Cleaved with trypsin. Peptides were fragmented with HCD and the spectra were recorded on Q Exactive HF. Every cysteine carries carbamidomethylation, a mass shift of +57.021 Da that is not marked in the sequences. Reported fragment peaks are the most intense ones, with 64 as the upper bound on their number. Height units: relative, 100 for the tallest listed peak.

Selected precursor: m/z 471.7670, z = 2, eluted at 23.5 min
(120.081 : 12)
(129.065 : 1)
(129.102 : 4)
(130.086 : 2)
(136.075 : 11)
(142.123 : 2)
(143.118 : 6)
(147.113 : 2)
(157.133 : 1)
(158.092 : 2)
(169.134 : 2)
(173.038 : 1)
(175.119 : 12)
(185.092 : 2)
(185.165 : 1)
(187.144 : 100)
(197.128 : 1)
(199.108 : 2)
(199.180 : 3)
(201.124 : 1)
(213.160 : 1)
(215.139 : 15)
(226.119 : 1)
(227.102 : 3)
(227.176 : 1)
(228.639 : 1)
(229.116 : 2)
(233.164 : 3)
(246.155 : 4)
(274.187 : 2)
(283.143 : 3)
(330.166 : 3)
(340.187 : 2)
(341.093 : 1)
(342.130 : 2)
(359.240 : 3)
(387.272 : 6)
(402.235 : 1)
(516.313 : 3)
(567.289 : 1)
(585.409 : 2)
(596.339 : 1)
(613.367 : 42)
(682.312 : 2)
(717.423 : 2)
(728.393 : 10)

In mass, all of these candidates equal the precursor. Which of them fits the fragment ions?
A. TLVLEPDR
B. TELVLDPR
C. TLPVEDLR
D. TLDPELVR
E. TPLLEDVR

TLDPELVR, labeled D. How many b and y ions match? 3 for A, 1 for B, 3 for C, 8 for D and 3 for E.

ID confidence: near certain, 99%
Ions assigned: y1 = 175.119; y2 = 274.187; y3 = 387.272; y4 = 516.313; y5 = 613.367; y6 = 728.393; b2 = 215.139; b3 = 330.166; y1-NH3 = 158.092; y5-NH3 = 596.339; b2-H2O = 197.128; a2 = 187.144; int. LV-CO = 185.165; int. PE-CO = 199.108; int. LD-CO = 201.124; int. LV = 213.160; int. PE = 227.102; int. LD = 229.116; int. PEL = 340.187; int. DPE = 342.130